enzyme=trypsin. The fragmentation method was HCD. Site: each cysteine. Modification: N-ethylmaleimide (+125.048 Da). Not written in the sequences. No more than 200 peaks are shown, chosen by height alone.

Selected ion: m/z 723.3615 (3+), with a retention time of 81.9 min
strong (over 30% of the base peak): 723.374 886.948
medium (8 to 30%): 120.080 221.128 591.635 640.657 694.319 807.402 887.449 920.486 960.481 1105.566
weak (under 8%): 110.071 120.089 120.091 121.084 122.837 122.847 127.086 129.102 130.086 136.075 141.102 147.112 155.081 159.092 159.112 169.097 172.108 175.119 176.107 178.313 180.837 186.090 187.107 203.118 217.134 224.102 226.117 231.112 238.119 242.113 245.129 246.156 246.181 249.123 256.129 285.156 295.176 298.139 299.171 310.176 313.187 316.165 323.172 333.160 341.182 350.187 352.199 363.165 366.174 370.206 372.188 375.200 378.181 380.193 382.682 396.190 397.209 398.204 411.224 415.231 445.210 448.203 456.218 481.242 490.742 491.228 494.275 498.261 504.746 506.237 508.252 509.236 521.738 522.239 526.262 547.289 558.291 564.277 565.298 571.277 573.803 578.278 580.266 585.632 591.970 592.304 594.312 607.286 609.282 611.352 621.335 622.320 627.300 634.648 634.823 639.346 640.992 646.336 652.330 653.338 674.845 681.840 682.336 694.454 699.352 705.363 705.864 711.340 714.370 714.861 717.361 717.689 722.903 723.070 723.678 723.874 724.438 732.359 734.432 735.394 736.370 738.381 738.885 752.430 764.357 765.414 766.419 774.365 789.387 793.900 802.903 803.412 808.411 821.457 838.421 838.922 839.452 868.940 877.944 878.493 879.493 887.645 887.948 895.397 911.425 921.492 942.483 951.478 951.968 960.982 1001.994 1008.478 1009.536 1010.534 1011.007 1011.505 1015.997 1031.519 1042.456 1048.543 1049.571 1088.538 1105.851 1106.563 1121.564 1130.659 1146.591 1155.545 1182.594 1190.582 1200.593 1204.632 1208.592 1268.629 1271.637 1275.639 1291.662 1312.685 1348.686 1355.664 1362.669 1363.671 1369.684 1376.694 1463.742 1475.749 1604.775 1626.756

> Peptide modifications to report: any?
The answer is no.

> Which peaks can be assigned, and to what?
{"147.112": "y1 +K", "310.176": "y2 +Y", "397.209": "y3 +S", "565.298": "y5 +PA", "652.330": "y6 +S", "765.414": "y7 +I", "878.493": "y8 +I", "1009.536": "y9 +M", "1146.591": "y10 +H", "573.803": "y10 2+", "1275.639": "y11 +E", "1362.669": "y12 +S", "681.840": "y12 2+", "1475.749": "y13 +L", "738.381": "y13 2+", "802.903": "y14 2+ +E", "838.421": "y15 2+ +A", "886.948": "y16 2+ +P", "591.635": "y16 3+", "960.481": "y17 2+ +F", "640.657": "y17 3+", "1011.007": "y18 2+ +T", "249.123": "b2 +FT", "396.190": "b3 +F", "564.277": "b5 +PA", "129.102": "y1-H2O", "130.086": "y1-NH3", "547.289": "y5-H2O", "793.900": "y14-H2O 2+", "877.944": "y16-H2O 2+", "951.478": "y17-H2O 2+", "951.968": "y17-NH3 2+", "1001.994": "y18-H2O 2+", "231.112": "b2-H2O", "378.181": "b3-H2O", "221.128": "a2", "717.361": "parent-H2O 3+", "141.102": "PA-CO internal", "169.097": "PA internal", "217.134": "FP-CO internal", "238.119": "SPA-H2O internal", "245.129": "FP internal", "256.129": "SPA internal", "298.139": "PAE internal", "316.165": "FPA internal", "411.224": "PAEL internal", "445.210": "FPAE internal", "627.300": "PAELSE internal", "110.071": "imm H", "120.080": "imm F", "136.075": "imm Y", "121.084": "imm F isotope", "591.970": "y16 3+ isotope", "592.304": "y16 3+ 2nd isotope", "640.992": "y17 3+ isotope", "653.338": "y6 isotope", "682.336": "y12 2+ isotope", "738.885": "y13 2+ isotope", "766.419": "y7 isotope", "803.412": "y14 2+ isotope", "838.922": "y15 2+ isotope", "879.493": "y8 isotope", "887.449": "y16 2+ isotope", "887.948": "y16 2+ 2nd isotope", "960.982": "y17 2+ isotope", "1010.534": "y9 isotope", "1011.505": "y18 2+ isotope", "1363.671": "y12 isotope"}

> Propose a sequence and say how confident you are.
FTFPAELSEHMIISPASYK
Est. probability: 99%